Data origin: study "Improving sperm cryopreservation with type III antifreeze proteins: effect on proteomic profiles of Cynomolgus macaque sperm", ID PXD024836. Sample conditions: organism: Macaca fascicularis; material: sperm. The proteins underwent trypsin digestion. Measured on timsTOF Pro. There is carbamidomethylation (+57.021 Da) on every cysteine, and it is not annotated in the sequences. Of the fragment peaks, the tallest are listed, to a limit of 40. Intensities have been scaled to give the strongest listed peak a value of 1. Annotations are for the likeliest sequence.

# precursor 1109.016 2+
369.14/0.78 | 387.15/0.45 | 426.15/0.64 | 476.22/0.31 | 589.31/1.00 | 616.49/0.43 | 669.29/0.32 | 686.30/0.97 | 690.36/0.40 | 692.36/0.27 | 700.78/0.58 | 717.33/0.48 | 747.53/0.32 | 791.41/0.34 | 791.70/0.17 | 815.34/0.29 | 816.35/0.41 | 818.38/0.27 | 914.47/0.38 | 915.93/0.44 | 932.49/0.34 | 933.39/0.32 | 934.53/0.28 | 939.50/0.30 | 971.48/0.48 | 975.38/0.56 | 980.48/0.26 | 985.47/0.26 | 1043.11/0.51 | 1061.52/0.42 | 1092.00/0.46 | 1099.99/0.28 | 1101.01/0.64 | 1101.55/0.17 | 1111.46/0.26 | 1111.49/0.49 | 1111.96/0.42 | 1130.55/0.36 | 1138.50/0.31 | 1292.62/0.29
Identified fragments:
  589.31 y5
  690.36 y6 +T
  932.49 y8 +EL
  1061.52 y9 +E
  915.93 y16^2
  980.48 y17^2 +E
  387.15 b3 +EQE
  686.30 b6 +GIE
  815.34 b7 +E
  914.47 y8-18
  369.14 b3-18
  426.15 b4-18
  1138.50 b10-18
  1099.99 p-18^2
Sequences that fit:
#1 EQEGIEENNLEELTEELAK | 90%
Mods: none
Observed mass: 2216.017 Da